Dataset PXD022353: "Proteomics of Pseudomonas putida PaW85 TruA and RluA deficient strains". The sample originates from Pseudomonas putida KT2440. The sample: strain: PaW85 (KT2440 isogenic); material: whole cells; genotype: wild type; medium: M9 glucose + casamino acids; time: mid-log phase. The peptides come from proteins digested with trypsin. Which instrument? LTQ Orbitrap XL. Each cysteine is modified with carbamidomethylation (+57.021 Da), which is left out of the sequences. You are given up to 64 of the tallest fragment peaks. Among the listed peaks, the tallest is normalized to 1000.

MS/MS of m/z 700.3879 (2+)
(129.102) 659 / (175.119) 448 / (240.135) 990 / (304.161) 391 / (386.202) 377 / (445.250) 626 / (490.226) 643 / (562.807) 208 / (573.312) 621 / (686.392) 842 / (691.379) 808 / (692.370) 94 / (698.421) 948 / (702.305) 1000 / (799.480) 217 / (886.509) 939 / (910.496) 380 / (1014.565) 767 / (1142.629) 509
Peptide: EKQQSLLQGAAAR
Posterior probability: 0.99
Molecular formula: C58H102N20O20; Mass error: +2.4 ppm; Source protein: Ribosome hibernation promoting factor (hpf, P0A147); Taxon: Pseudomonas putida
Assignments:
(129.102) 659 "?" / (175.119) 448 "y1" / (240.135) 990 "b2-H2O" / (304.161) 391 "?" / (386.202) 377 "b3" / (445.250) 626 "y5" / (490.226) 643 "?" / (562.807) 208 "y11-H2O++" / (573.312) 621 "y6" / (686.392) 842 "y7" / (691.379) 808 "prec-H2O++" / (692.370) 94 "?" / (698.421) 948 "?" / (702.305) 1000 "?" / (799.480) 217 "y8" / (886.509) 939 "y9" / (910.496) 380 "?" / (1014.565) 767 "y10" / (1142.629) 509 "y11"